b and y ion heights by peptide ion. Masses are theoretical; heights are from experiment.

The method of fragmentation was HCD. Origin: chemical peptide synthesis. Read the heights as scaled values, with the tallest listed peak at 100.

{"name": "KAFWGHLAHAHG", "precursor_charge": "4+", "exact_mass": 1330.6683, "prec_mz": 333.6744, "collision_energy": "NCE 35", "peaks": [
  {"mass_to_charge": 200.139, "rel": 4, "label": "b2"},
  {"mass_to_charge": 211.101, "rel": 11, "label": "y4(2+)"},
  {"mass_to_charge": 213.098, "rel": 100, "label": "y2"},
  {"mass_to_charge": 246.619, "rel": 4, "label": "y5(2+)"},
  {"mass_to_charge": 248.130, "rel": 12, "label": "y7(3+)"},
  {"mass_to_charge": 267.137, "rel": 3, "label": "y8(3+)"},
  {"mass_to_charge": 284.135, "rel": 34, "label": "y3"},
  {"mass_to_charge": 303.161, "rel": 4, "label": "y6(2+)"},
  {"mass_to_charge": 329.163, "rel": 2, "label": "y9(3+)"},
  {"mass_to_charge": 347.208, "rel": 3, "label": "b3"},
  {"mass_to_charge": 350.187, "rel": 5, "label": "b9(3+)"},
  {"mass_to_charge": 364.187, "rel": 1, "label": "b6(2+)"},
  {"mass_to_charge": 371.691, "rel": 27, "label": "y7(2+)"},
  {"mass_to_charge": 400.202, "rel": 21, "label": "y8(2+)"},
  {"mass_to_charge": 421.194, "rel": 12, "label": "y4"},
  {"mass_to_charge": 492.231, "rel": 21, "label": "y5"},
  {"mass_to_charge": 493.241, "rel": 15, "label": "y9(2+)"},
  {"mass_to_charge": 566.775, "rel": 2, "label": "y10(2+)"},
  {"mass_to_charge": 590.309, "rel": 1, "label": "b5"},
  {"mass_to_charge": 605.315, "rel": 16, "label": "y6"},
  {"mass_to_charge": 727.367, "rel": 1, "label": "b6"},
  {"mass_to_charge": 742.374, "rel": 2, "label": "y7"},
  {"mass_to_charge": 799.396, "rel": 6, "label": "y8"},
  {"mass_to_charge": 985.475, "rel": 1, "label": "y9"}
]}

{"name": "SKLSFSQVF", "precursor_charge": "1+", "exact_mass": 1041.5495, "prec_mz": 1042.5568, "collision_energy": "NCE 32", "peaks": [
  {"mass_to_charge": 166.086, "rel": 14, "label": "y1"},
  {"mass_to_charge": 216.134, "rel": 78, "label": "b2"},
  {"mass_to_charge": 265.155, "rel": 17, "label": "y2"},
  {"mass_to_charge": 329.218, "rel": 65, "label": "b3"},
  {"mass_to_charge": 416.250, "rel": 72, "label": "b4"},
  {"mass_to_charge": 563.319, "rel": 76, "label": "b5"},
  {"mass_to_charge": 650.351, "rel": 35, "label": "b6"},
  {"mass_to_charge": 778.409, "rel": 100, "label": "b7"},
  {"mass_to_charge": 877.478, "rel": 98, "label": "b8"}
]}

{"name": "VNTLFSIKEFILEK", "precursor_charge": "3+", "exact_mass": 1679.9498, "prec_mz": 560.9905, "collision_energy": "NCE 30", "peaks": [
  {"mass_to_charge": 147.113, "rel": 17, "label": "y1"},
  {"mass_to_charge": 214.119, "rel": 36, "label": "b2"},
  {"mass_to_charge": 276.155, "rel": 19, "label": "y2"},
  {"mass_to_charge": 315.166, "rel": 8, "label": "b3"},
  {"mass_to_charge": 389.239, "rel": 12, "label": "y3"},
  {"mass_to_charge": 453.768, "rel": 7, "label": "y7(2+)"},
  {"mass_to_charge": 502.324, "rel": 5, "label": "y4"},
  {"mass_to_charge": 510.310, "rel": 6, "label": "y8(2+)"},
  {"mass_to_charge": 553.826, "rel": 17, "label": "y9(2+)"},
  {"mass_to_charge": 627.361, "rel": 71, "label": "y10(2+)"},
  {"mass_to_charge": 649.392, "rel": 10, "label": "y5"},
  {"mass_to_charge": 683.903, "rel": 32, "label": "y11(2+)"},
  {"mass_to_charge": 734.427, "rel": 100, "label": "y12(2+)"},
  {"mass_to_charge": 778.435, "rel": 20, "label": "y6"},
  {"mass_to_charge": 791.448, "rel": 97, "label": "y13(2+)"},
  {"mass_to_charge": 906.529, "rel": 23, "label": "y7"},
  {"mass_to_charge": 1019.614, "rel": 9, "label": "y8"},
  {"mass_to_charge": 1106.646, "rel": 21, "label": "y9"},
  {"mass_to_charge": 1253.714, "rel": 20, "label": "y10"},
  {"mass_to_charge": 1366.798, "rel": 2, "label": "y11"}
]}

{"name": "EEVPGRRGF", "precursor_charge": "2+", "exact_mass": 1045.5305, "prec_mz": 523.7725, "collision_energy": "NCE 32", "peaks": [
  {"mass_to_charge": 166.086, "rel": 2, "label": "y1"},
  {"mass_to_charge": 223.108, "rel": 1, "label": "y2"},
  {"mass_to_charge": 259.092, "rel": 52, "label": "b2"},
  {"mass_to_charge": 345.196, "rel": 26, "label": "y6(2+)"},
  {"mass_to_charge": 358.161, "rel": 6, "label": "b3"},
  {"mass_to_charge": 379.209, "rel": 4, "label": "y3"},
  {"mass_to_charge": 394.730, "rel": 100, "label": "y7(2+)"},
  {"mass_to_charge": 412.722, "rel": 7, "label": "b7(2+)"},
  {"mass_to_charge": 441.233, "rel": 21, "label": "b8(2+)"},
  {"mass_to_charge": 459.251, "rel": 43, "label": "y8(2+)"},
  {"mass_to_charge": 592.331, "rel": 1, "label": "y5"},
  {"mass_to_charge": 668.336, "rel": 1, "label": "b6"},
  {"mass_to_charge": 689.384, "rel": 15, "label": "y6"},
  {"mass_to_charge": 788.453, "rel": 2, "label": "y7"}
]}

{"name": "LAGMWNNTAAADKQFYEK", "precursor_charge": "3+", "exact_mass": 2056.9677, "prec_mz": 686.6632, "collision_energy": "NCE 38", "peaks": [
  {"mass_to_charge": 147.113, "rel": 36, "label": "y1"},
  {"mass_to_charge": 185.128, "rel": 83, "label": "b2"},
  {"mass_to_charge": 242.150, "rel": 100, "label": "b3"},
  {"mass_to_charge": 276.155, "rel": 20, "label": "y2"},
  {"mass_to_charge": 439.219, "rel": 33, "label": "y3"},
  {"mass_to_charge": 550.275, "rel": 8, "label": "y9(2+)"},
  {"mass_to_charge": 585.793, "rel": 6, "label": "y10(2+)"},
  {"mass_to_charge": 586.287, "rel": 32, "label": "y4"},
  {"mass_to_charge": 693.338, "rel": 5, "label": "y12(2+)"},
  {"mass_to_charge": 714.346, "rel": 24, "label": "y5"},
  {"mass_to_charge": 750.360, "rel": 14, "label": "y13(2+)"},
  {"mass_to_charge": 842.441, "rel": 37, "label": "y6"},
  {"mass_to_charge": 957.468, "rel": 18, "label": "y7"},
  {"mass_to_charge": 1028.505, "rel": 31, "label": "y8"},
  {"mass_to_charge": 1099.542, "rel": 36, "label": "y9"},
  {"mass_to_charge": 1170.579, "rel": 38, "label": "y10"},
  {"mass_to_charge": 1271.627, "rel": 17, "label": "y11"}
]}